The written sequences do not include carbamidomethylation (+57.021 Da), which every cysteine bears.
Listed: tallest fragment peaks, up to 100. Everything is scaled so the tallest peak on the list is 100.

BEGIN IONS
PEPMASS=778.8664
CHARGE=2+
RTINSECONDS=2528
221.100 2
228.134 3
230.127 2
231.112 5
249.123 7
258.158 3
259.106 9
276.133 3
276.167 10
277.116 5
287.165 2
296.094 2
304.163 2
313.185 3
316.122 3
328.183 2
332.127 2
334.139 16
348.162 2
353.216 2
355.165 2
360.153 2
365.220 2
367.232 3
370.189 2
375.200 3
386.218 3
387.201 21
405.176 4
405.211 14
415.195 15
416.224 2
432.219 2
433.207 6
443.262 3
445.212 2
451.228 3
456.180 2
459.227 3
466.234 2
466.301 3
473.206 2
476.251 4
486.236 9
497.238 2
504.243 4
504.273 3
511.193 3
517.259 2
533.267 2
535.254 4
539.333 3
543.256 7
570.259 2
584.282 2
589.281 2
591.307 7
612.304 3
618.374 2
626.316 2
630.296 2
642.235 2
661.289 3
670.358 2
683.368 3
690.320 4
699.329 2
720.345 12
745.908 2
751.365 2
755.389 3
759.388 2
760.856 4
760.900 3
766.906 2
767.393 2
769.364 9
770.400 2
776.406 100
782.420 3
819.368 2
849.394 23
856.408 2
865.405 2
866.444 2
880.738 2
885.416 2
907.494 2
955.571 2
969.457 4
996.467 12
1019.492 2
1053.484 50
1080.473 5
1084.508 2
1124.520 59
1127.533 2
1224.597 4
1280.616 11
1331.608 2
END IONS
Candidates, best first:
  Q[+0.9840]FGVAGFEESVETR 99%
Mods: deamidation on Q1
Chemical formula: C68H101N17O25
Theoretical neutral mass: 1555.7155 Da
Bonds covered: 11 of 13
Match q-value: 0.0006
Precursor neutral mass: 1555.718 Da
Interpreted peaks:
228.13	internal GVA
249.12	a2
258.16	y2-H2O
259.11	b2-H2O
276.13	internal AGF
276.17	y2
277.12	b2
304.16	internal FGV
334.14	b3
375.20	internal FGVA
387.20	y3-H2O
405.18	internal AGFE
405.21	y3
415.20	b4-H2O
433.21	b4
476.25	a5
486.24	b5-H2O
504.24	b5
504.27	y4
543.26	b6-H2O
591.31	y5
612.30	y11(2+)
690.32	b7-H2O
720.35	y6
819.37	b8-H2O
849.39	y7
996.47	y8
1053.48	y9
1124.52	y10
1280.62	y12

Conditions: Organism of origin: Arabidopsis thaliana. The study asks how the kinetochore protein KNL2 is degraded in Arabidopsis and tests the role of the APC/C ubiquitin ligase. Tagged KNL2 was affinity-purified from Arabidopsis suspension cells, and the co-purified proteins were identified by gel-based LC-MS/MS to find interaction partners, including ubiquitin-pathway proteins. Sample conditions: extract: IgG bead affinity purification, in-gel tryptic digest. Digestion was done with trypsin. Which instrument? maXis.